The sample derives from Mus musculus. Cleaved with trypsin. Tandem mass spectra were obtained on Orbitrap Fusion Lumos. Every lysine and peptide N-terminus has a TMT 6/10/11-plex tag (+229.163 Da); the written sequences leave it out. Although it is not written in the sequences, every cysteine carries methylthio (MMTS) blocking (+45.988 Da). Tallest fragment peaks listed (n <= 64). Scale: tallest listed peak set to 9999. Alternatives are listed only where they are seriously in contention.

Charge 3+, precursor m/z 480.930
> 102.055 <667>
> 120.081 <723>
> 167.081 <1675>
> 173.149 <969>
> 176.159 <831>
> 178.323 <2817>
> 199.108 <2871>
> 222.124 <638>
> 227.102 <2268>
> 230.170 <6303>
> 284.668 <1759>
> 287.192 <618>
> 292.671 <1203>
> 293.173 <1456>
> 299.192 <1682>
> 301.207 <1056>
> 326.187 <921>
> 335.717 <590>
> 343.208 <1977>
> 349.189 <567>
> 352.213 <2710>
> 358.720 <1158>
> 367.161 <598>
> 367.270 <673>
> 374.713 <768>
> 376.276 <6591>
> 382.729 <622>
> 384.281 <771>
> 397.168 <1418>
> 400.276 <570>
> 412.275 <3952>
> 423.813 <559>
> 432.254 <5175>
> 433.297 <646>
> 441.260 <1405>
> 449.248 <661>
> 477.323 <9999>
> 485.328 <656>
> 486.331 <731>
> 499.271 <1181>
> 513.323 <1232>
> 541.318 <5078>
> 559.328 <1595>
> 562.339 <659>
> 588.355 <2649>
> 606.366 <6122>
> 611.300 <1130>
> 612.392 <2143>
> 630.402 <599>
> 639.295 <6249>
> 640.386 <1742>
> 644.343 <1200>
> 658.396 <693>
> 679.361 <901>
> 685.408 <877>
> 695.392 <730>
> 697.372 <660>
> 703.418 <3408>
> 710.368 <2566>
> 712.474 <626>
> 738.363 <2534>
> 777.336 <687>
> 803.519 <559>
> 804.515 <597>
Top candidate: S[+79.9663]IEVPETK
Chance of being right: 99%
PTMs: phosphorylation on S1; Molecular formula: C55[13C]8H108N11[15N]2O22P; Calculated monoisotopic mass: 1439.7679 Da; Cleavages seen: 6 of 7; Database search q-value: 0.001; Observed mass: 1439.768 Da
Labelled peaks: 102.055 [E immonium], 199.108 [internal PE-CO], 227.102 [internal PE], 230.170 [intact tag], 343.208 [y4-H2O^2+], 352.213 [y4^2+], 376.276 [y1], 397.168 [b1], 412.275 [b2-H3PO4], 477.323 [y2], 541.318 [b3-H3PO4], 588.355 [y3-H2O], 606.366 [y3], 611.300 [a3], 639.295 [b3], 640.386 [b4-H3PO4], 685.408 [y4-H2O], 703.418 [y4], 710.368 [a4], 738.363 [b4]